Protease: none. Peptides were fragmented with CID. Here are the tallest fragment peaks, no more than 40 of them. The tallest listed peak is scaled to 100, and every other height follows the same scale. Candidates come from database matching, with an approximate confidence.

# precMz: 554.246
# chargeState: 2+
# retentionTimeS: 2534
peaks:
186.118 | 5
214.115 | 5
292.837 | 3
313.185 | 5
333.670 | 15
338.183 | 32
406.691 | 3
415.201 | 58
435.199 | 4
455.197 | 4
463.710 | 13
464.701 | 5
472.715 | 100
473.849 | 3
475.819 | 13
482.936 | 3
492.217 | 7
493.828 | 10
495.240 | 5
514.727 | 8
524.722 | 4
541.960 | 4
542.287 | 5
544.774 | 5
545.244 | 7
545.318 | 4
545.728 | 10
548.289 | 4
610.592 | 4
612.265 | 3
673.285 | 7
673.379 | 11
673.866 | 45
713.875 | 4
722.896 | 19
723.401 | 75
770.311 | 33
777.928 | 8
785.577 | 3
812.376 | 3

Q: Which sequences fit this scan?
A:
  YDRGYDRY (prob. 99%)

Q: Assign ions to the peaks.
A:
338.183: y2
406.691: y6-NH3++
415.201: y6++
435.199: b3
455.197: b7-NH3++
463.710: b7++
472.715: y7++
492.217: b4
545.244: parent-H2O++
545.728: parent-NH3++
770.311: b6
812.376: y6-NH3

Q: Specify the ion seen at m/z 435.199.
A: The peak at m/z 435.199 is assigned to b3, which represents the first 3 residues (YDR), charge 1+.

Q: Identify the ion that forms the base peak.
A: The ion at m/z 472.715 is y7++, corresponding to the last 7 residues (DRGYDRY), charge 2+.